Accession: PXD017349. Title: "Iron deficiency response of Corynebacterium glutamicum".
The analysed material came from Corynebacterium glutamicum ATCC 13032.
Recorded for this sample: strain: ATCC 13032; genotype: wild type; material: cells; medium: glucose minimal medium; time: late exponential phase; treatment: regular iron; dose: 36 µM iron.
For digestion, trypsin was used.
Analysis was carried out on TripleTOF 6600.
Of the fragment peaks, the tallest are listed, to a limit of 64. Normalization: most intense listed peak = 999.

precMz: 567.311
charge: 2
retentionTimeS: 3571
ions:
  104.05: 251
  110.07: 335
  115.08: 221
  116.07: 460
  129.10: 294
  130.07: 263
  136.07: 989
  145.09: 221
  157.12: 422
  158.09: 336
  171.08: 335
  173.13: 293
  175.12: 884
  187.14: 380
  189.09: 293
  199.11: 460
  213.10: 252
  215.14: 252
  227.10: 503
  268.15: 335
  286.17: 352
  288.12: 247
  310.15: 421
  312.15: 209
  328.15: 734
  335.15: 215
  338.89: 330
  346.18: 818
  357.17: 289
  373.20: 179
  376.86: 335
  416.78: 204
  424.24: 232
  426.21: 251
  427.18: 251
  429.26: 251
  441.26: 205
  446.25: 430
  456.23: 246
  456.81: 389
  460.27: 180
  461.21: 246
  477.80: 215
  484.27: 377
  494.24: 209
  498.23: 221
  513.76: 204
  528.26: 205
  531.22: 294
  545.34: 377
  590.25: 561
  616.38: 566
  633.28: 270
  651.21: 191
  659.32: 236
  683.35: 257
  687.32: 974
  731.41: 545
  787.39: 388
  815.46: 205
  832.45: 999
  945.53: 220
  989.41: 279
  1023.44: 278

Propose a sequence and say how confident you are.
STITDAVSALR
Chance of being right: 99%

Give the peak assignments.
y1	175.12
y5	545.34
y6	616.38
y7	731.41
y8	832.45
y9	945.53
b2	189.09
y1-NH3	158.09

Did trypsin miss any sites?
It has none.